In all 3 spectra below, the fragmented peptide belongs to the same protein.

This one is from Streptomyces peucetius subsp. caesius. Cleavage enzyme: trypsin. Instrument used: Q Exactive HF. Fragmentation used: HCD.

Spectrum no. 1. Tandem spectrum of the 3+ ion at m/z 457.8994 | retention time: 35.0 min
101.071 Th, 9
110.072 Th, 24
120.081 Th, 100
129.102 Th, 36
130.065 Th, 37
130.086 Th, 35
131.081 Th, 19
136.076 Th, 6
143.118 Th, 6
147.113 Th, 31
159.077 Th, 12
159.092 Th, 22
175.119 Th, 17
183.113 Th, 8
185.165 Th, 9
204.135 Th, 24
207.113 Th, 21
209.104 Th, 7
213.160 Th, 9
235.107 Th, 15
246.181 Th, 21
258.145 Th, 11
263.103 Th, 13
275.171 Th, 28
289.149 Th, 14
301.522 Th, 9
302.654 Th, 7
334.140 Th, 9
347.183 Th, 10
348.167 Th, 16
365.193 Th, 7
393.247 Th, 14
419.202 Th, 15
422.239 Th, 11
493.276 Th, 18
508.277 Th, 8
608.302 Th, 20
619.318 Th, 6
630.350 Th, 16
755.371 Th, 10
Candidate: QVHAWNQDFVK (secure, 99%)
Marked peaks: 101.071 a1 | 110.072 H immonium | 120.081 F immonium | 129.102 y1-H2O | 130.086 y1-NH3 | 147.113 y1 | 159.092 W immonium | 209.104 int HA | 235.107 int DF-CO | 246.181 y2 | 263.103 int DF | 302.654 b5-H2O++ | 347.183 b3-H2O | 348.167 b3-NH3 | 365.193 b3 | 393.247 y3 | 419.202 b4-NH3 | 508.277 y4

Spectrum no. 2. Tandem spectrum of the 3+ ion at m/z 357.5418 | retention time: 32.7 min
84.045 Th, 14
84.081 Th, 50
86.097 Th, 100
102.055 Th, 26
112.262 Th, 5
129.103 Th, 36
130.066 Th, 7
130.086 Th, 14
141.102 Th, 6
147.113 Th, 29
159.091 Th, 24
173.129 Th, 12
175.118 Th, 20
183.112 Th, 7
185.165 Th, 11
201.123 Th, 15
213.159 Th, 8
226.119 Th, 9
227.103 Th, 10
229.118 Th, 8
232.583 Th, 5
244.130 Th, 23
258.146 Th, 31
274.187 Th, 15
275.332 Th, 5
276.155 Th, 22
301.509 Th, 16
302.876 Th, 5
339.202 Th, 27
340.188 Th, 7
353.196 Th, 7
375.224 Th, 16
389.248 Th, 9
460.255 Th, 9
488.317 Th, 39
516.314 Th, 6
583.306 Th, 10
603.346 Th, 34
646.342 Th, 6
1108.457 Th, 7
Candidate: DKLPELVEK (secure, 99%)
Marked peaks: 84.045 E-H2O immonium | 84.081 K-NH3 immonium | 86.097 L/I immonium | 102.055 E immonium | 129.103 y1-H2O | 130.066 y2-NH3++ | 130.086 y1-NH3 | 147.113 y1 | 185.165 int LV-CO | 201.123 int VE-CO | 213.159 int LV | 226.119 b2-H2O | 227.103 b2-NH3 | 229.118 int VE | 244.130 b2 | 258.146 y2-H2O | 276.155 y2 | 339.202 b3-H2O | 340.188 b3-NH3 | 375.224 y3 | 488.317 y4 | 583.306 b5

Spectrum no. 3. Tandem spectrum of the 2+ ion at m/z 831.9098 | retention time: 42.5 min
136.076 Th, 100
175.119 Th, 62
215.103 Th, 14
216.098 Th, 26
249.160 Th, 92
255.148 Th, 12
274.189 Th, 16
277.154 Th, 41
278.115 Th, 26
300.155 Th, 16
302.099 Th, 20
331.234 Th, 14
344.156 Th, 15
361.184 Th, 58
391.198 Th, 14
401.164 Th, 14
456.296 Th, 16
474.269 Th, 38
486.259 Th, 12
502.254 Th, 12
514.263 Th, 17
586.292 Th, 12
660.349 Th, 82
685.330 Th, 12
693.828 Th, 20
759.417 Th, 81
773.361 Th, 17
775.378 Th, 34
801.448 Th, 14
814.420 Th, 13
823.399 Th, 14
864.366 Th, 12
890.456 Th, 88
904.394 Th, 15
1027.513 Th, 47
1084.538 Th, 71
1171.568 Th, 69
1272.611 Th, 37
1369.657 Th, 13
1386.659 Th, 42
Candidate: LYNTSGHMVWIGER (secure, 99%)
Marked peaks: 136.076 Y immonium | 175.119 y1 | 216.098 int NT | 249.160 a2 | 277.154 b2 | 278.115 int YN | 300.155 int IGE | 344.156 y3-NH3 | 361.184 y3 | 391.198 b3 | 474.269 y4 | 514.263 y8++ | 586.292 y10++ | 660.349 y5 | 693.828 y12++ | 759.417 y6 | 773.361 b7 | 823.399 parent-NH3++ | 890.456 y7 | 904.394 b8 | 1027.513 y8 | 1084.538 y9 | 1171.568 y10 | 1272.611 y11 | 1386.659 y12

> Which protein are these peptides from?
Phospho-2-dehydro-3-deoxyheptonate aldolase (OGH68_09270, A0ABY6I3V9).

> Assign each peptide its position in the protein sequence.
QVHAWNQDFVK (186-196), LYNTSGHMVWIGER (258-271), DKLPELVEK (332-340).

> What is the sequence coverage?
A total of 34 of 450 residues (8%).